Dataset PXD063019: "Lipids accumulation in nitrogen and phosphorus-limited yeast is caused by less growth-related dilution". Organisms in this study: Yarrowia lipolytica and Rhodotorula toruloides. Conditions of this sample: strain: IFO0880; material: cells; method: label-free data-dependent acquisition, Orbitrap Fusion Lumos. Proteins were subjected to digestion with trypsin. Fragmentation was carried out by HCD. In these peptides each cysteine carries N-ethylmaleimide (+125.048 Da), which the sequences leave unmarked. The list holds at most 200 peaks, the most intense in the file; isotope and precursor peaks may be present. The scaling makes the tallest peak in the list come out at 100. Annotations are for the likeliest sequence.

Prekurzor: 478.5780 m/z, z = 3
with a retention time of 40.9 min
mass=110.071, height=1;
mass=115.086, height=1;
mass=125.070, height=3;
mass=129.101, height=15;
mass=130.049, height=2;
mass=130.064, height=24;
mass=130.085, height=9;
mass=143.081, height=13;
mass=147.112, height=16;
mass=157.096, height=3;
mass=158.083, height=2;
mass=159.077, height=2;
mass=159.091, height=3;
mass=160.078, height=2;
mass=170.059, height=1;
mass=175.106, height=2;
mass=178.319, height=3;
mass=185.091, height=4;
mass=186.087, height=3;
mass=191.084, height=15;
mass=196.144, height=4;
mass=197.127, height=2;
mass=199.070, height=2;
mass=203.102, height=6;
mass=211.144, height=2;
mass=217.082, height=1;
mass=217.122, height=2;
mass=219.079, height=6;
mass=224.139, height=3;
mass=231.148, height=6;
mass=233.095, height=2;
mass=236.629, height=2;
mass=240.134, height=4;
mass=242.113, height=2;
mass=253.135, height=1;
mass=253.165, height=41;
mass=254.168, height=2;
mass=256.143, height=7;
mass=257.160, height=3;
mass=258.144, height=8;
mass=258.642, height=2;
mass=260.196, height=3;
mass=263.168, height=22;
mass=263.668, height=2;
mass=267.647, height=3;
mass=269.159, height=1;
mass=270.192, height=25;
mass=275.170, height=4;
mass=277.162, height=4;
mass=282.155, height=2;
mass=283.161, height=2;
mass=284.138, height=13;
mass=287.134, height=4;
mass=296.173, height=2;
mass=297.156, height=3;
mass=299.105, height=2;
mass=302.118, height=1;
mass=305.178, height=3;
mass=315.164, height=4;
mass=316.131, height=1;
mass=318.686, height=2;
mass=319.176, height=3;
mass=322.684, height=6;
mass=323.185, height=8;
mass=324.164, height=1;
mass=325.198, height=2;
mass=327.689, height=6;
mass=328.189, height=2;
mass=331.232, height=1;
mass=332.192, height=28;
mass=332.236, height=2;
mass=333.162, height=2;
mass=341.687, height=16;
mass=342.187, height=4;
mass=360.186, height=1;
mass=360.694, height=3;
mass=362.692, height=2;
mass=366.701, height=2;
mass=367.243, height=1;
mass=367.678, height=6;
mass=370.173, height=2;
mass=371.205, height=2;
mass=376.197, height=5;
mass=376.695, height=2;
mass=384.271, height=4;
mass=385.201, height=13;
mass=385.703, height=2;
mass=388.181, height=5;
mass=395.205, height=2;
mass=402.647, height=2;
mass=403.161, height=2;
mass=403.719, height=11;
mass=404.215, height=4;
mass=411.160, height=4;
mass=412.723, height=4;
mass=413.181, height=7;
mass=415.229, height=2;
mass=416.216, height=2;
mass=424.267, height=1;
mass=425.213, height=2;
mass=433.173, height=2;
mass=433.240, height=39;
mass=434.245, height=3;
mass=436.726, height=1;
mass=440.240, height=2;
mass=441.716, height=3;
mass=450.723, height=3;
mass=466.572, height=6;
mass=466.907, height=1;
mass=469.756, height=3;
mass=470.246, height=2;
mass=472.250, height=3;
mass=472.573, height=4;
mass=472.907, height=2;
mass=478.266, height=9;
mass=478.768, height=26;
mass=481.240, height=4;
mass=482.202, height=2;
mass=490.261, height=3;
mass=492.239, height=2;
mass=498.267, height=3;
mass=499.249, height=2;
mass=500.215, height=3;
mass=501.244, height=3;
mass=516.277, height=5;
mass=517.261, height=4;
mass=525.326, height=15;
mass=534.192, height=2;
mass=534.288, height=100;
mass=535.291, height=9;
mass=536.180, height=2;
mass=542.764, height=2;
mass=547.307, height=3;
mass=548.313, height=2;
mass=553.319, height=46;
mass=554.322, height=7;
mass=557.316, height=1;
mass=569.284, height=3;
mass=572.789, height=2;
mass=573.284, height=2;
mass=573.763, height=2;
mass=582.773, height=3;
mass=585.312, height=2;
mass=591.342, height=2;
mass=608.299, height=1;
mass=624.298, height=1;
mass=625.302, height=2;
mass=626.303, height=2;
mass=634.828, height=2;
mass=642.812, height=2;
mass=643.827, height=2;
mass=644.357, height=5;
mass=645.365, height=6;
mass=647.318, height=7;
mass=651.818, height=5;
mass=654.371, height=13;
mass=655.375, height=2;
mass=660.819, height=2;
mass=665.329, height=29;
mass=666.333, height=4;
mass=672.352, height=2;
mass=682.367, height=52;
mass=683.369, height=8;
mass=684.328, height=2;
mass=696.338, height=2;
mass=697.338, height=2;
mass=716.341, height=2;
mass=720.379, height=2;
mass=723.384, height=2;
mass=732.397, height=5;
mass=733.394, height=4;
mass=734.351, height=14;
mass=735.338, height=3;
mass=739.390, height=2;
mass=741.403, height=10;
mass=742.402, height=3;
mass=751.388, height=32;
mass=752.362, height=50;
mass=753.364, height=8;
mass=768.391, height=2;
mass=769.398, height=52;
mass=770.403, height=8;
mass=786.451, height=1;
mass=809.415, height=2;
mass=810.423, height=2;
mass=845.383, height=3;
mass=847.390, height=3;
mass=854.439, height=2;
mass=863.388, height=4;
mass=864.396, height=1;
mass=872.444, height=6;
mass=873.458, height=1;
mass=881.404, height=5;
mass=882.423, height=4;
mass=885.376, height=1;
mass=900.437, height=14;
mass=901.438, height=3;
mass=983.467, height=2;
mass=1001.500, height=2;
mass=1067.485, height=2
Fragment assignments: 147.112: y1 | 275.170: y2 | 332.192: y3 | 433.240: y4 | 217.122: y4^2 | 534.288: y5 | 267.647: y5^2 | 665.329: y6 | 333.162: y6^2 | 752.362: y7 | 881.404: y8 | 1067.485: y9 | 582.773: y10^2 | 660.819: y11^2 | 270.192: b2 | 367.243: b3 | 553.319: b4 | 277.162: b4^2 | 682.367: b5 | 341.687: b5^2 | 769.398: b6 | 385.201: b6^2 | 900.437: b7 | 450.723: b7^2 | 501.244: b8^2 | 129.101: y1-18 | 130.085: y1-17 | 257.160: y2-18 | 258.144: y2-17 | 315.164: y3-17 | 415.229: y4-18 | 416.216: y4-17 | 516.277: y5-18 | 517.261: y5-17 | 258.642: y5-18^2 | 647.318: y6-18 | 324.164: y6-18^2 | 734.351: y7-18 | 735.338: y7-17 | 367.678: y7-18^2 | 863.388: y8-18 | 573.763: y10-18^2 | 651.818: y11-18^2 | 253.165: b2-17 | 751.388: b6-18 | 376.197: b6-18^2 | 882.423: b7-18 | 441.716: b7-18^2 | 983.467: b8-18 | 492.239: b8-18^2 | 542.764: b9-18^2 | 525.326: a4 | 654.371: a5 | 741.403: a6 | 872.444: a7 | 472.573: precursor-18^3 | 159.077: internal-TG | 175.106: internal-TT-28 | 185.091: internal-TT-18 | 186.087: internal-GQ | 191.084: internal-SM-28 | 199.070: internal-ES-18 | 203.102: internal-TT | 217.082: internal-ES | 219.079: internal-SM | 233.095: internal-MT | 256.143: internal-PW-28 | 284.138: internal-PW | 287.134: internal-TGQ | 316.131: internal-WE | 388.181: internal-TTGQ | 403.161: internal-WES | 413.181: internal-PWE | 440.240: internal-RPW | 500.215: internal-PWES | 569.284: internal-RPWE | 159.091: immonium W | 254.168: b2-17 13C | 342.187: b5^2 13C | 376.695: b6-18^2 13C | 385.703: b6^2 13C | 434.245: y4 13C | 472.907: precursor-18^3 13C | 535.291: y5 13C | 554.322: b4 13C | 655.375: a5 13C | 666.333: y6 13C | 683.369: b5 13C | 742.402: a6 13C | 753.364: y7 13C | 770.403: b6 13C | 864.396: y8-18 13C | 901.438: b7 13C
Best match: LRPWESMTTGQK, probability 99%
PTMs: none | Molecular formula: C62H100N18O19S | Calculated mass: 1432.7133 Da | Error: -0.8 ppm | Intensity explained: 72% | Backbone bonds with an ion: 11 of 11 | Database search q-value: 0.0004 | Protein's organism: Rhodotorula toruloides | Observed mass: 1432.712 Da | Residues the ladder does not order: none